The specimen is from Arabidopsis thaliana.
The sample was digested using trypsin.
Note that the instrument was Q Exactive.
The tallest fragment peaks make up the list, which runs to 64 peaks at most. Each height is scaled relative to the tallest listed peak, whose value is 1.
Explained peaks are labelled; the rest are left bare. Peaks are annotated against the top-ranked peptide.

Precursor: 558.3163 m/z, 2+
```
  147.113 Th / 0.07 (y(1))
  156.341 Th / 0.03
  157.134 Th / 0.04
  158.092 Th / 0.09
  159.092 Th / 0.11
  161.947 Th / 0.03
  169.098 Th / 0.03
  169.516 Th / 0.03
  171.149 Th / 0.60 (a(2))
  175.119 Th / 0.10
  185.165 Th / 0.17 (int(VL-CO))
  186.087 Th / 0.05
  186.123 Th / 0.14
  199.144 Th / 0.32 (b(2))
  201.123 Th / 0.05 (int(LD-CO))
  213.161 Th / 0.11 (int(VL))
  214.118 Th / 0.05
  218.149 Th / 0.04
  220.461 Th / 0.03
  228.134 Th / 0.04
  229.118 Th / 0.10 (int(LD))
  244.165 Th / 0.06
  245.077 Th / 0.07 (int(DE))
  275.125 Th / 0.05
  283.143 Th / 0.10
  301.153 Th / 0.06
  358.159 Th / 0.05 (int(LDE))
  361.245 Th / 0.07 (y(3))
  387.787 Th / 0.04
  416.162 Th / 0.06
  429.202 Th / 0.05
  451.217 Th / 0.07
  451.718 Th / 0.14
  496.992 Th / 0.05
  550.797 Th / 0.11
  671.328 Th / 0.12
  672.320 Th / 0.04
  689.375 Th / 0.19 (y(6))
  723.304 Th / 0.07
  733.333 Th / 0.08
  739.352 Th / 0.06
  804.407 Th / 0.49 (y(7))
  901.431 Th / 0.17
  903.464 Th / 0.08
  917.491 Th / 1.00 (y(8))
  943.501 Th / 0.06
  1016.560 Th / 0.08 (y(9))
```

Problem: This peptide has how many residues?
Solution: Its length is 10 residues.

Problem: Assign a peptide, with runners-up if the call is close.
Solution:
  VVLDEAQTIK (confident)

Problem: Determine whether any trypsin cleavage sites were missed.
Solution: No missed sites.

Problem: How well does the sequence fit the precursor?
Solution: With a calculated m/z of 558.3190, the error comes to -4.8 ppm.

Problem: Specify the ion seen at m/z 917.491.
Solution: You are looking at y(8) at m/z 917.491, which corresponds to the last 8 residues (LDEAQTIK), charge 1+.

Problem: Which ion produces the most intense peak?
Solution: Peak at m/z 917.491, assigned y(8): the last 8 residues (LDEAQTIK), charge 1+.